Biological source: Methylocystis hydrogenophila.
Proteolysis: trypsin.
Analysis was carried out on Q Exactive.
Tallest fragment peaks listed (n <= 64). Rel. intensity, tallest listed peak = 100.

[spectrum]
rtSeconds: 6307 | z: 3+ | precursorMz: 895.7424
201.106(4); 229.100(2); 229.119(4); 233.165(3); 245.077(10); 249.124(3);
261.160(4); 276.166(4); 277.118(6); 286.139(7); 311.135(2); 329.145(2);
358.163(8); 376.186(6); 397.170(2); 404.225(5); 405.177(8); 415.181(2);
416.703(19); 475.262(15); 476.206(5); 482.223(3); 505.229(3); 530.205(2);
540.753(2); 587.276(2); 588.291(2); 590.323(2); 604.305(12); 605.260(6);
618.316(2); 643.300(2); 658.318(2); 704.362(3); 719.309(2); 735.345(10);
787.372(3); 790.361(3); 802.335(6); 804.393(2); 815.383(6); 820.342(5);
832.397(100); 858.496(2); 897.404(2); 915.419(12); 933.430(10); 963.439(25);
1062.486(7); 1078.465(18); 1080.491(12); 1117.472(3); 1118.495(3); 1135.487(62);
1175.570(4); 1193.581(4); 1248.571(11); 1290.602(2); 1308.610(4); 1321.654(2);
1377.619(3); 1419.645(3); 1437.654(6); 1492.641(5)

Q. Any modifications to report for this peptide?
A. No modifications to list.

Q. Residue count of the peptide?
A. It contains 24 residues.

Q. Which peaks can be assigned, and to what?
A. 276.17 -> y(2) +TR; 404.23 -> y(3) +Q; 475.26 -> y(4) +A; 604.31 -> y(5) +E; 735.35 -> y(6) +M; 832.40 -> y(7) +P; 416.70 -> y(7)++; 963.44 -> y(8) +M; 482.22 -> y(8)++; 1078.47 -> y(9) +D; 1135.49 -> y(10) +G; 1248.57 -> y(11) +I; 1377.62 -> y(12) +E; 1492.64 -> y(13) +D; 277.12 -> b(2) +FE; 405.18 -> b(3) +Q; 605.26 -> b(5) +AE; 820.34 -> b(8) +GGT; 933.43 -> b(9) +L; 1080.49 -> b(10) +F; 1193.58 -> b(11) +L; 1308.61 -> b(12) +D; 1437.65 -> b(13) +E; 587.28 -> y(5)-NH3; 1117.47 -> y(10)-H2O; 802.34 -> b(8)-H2O; 915.42 -> b(9)-H2O; 1062.49 -> b(10)-H2O; 1175.57 -> b(11)-H2O; 1290.60 -> b(12)-H2O; 1419.65 -> b(13)-H2O; 249.12 -> a(2); 201.11 -> int. MP-CO; 229.10 -> int. MP; 229.12 -> int. LD; 233.17 -> int. LF-CO; 245.08 -> int. DE; 261.16 -> int. LF; 286.14 -> int. IGD; 311.14 -> int. EQA-H2O; 329.15 -> int. EQA; 358.16 -> int. LDE; 376.19 -> int. FLD; 415.18 -> int. DEIG; 505.23 -> int. FLDE

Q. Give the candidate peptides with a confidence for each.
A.
- FEQAEGGTLFLDEIGDMPMEAQTR, probability 0.99